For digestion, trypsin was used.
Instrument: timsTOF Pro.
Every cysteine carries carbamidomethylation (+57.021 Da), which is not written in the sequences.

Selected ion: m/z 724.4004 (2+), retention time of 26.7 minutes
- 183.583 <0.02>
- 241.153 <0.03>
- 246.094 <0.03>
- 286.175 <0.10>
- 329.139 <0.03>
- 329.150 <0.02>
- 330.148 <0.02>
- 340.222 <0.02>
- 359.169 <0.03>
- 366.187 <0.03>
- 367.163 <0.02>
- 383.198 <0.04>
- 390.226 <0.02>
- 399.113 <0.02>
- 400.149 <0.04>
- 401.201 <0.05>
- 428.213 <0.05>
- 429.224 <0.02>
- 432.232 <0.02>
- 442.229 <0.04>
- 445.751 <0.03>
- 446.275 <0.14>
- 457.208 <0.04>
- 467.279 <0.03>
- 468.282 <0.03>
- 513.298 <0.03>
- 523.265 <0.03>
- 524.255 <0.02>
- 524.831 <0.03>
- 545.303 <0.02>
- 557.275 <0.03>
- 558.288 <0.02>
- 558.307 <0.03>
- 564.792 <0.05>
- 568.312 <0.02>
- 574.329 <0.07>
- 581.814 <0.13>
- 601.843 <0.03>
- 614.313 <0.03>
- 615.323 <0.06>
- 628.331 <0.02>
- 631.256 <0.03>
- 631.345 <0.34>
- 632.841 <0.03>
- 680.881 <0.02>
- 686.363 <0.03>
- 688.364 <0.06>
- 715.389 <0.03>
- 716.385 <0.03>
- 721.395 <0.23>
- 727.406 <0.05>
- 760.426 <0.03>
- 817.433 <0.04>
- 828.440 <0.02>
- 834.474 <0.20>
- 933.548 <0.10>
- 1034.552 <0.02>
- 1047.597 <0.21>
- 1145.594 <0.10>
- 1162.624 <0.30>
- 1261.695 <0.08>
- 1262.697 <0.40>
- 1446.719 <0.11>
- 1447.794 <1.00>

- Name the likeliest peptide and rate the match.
  SVVN(+0.98)NVLFQGNKK (prob. 0.99)

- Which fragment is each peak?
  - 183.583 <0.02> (unknown)
- 241.153 <0.03> (unknown)
- 246.094 <0.03> (unknown)
- 286.175 <0.10> (b3+)
- 329.139 <0.03> (unknown)
- 329.150 <0.02> (unknown)
- 330.148 <0.02> (unknown)
- 340.222 <0.02> (unknown)
- 359.169 <0.03> (unknown)
- 366.187 <0.03> (unknown)
- 367.163 <0.02> (unknown)
- 383.198 <0.04> (b4-H2O+)
- 390.226 <0.02> (unknown)
- 399.113 <0.02> (unknown)
- 400.149 <0.04> (unknown)
- 401.201 <0.05> (b4+)
- 428.213 <0.05> (int(VVN(+0.98)N))
- 429.224 <0.02> (unknown)
- 432.232 <0.02> (unknown)
- 442.229 <0.04> (int(N(+0.98)NVL))
- 445.751 <0.03> (unknown)
- 446.275 <0.14> (y4+)
- 457.208 <0.04> (unknown)
- 467.279 <0.03> (y8++)
- 468.282 <0.03> (unknown)
- 513.298 <0.03> (unknown)
- 523.265 <0.03> (unknown)
- 524.255 <0.02> (unknown)
- 524.831 <0.03> (unknown)
- 545.303 <0.02> (unknown)
- 557.275 <0.03> (unknown)
- 558.288 <0.02> (unknown)
- 558.307 <0.03> (unknown)
- 564.792 <0.05> (unknown)
- 568.312 <0.02> (unknown)
- 574.329 <0.07> (y5+)
- 581.814 <0.13> (y10++)
- 601.843 <0.03> (unknown)
- 614.313 <0.03> (b6+)
- 615.323 <0.06> (unknown)
- 628.331 <0.02> (unknown)
- 631.256 <0.03> (unknown)
- 631.345 <0.34> (y11++)
- 632.841 <0.03> (unknown)
- 680.881 <0.02> (y12++)
- 686.363 <0.03> (unknown)
- 688.364 <0.06> (unknown)
- 715.389 <0.03> (prec-H2O++)
- 716.385 <0.03> (unknown)
- 721.395 <0.23> (y6+)
- 727.406 <0.05> (b7+)
- 760.426 <0.03> (unknown)
- 817.433 <0.04> (unknown)
- 828.440 <0.02> (unknown)
- 834.474 <0.20> (y7+)
- 933.548 <0.10> (y8+)
- 1034.552 <0.02> (unknown)
- 1047.597 <0.21> (y9+)
- 1145.594 <0.10> (y10-NH3+)
- 1162.624 <0.30> (y10+)
- 1261.695 <0.08> (y11+)
- 1262.697 <0.40> (unknown)
- 1446.719 <0.11> (unknown)
- 1447.794 <1.00> (prec+)

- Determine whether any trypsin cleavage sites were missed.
  The peptide has 1, after K12.

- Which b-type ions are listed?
  b3, b4, b6 and b7.